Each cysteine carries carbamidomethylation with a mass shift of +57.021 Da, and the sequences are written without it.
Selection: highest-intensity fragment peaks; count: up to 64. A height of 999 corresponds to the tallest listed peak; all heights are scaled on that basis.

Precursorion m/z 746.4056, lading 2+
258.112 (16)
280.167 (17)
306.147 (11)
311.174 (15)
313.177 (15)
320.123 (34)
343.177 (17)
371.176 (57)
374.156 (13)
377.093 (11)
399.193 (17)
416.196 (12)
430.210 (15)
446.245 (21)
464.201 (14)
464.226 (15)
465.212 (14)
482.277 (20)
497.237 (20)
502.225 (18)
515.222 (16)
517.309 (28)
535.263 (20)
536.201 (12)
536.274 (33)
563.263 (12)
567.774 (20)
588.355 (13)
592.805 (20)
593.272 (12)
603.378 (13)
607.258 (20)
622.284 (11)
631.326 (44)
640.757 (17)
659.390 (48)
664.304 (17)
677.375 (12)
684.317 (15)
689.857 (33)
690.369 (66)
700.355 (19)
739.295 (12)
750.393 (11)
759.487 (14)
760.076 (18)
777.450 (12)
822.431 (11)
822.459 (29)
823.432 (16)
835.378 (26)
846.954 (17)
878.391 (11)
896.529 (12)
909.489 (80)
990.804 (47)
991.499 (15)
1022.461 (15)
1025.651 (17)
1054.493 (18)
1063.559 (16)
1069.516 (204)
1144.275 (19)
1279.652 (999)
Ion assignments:
517.309	y4
588.355	y5
659.390	y6
822.459	y7
909.489	y8
1069.516	y9
535.263	y9 2+
1279.652	y11
689.857	y12 2+
446.245	y8-H2O 2+
631.326	y11-H2O 2+
306.147	internal YAA
371.176	internal PIC
Hits: {"IVPICSYAAAWLK": "99%"}
PTMs: only the fixed ones
Chemical formula: C71H110N16O17S
Calculated mass: 1490.7956 Da
Mass error: +0.7 ppm
Intensity explained: 64%
Bond coverage: 8 of 12
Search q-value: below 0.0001
From protein: Acetyltransferase (CCNA_00937, A0A0H3C869)
Location: 69-81
Species: Caulobacter vibrioides
Observed mass: 1490.797 Da

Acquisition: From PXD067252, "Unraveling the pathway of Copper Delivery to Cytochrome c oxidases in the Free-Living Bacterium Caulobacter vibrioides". The sample under study is from Caulobacter vibrioides NA1000. Sample details: strain: NA1000; material: whole cells. Proteolysis was carried out with trypsin. Spectra were acquired on timsTOF Pro.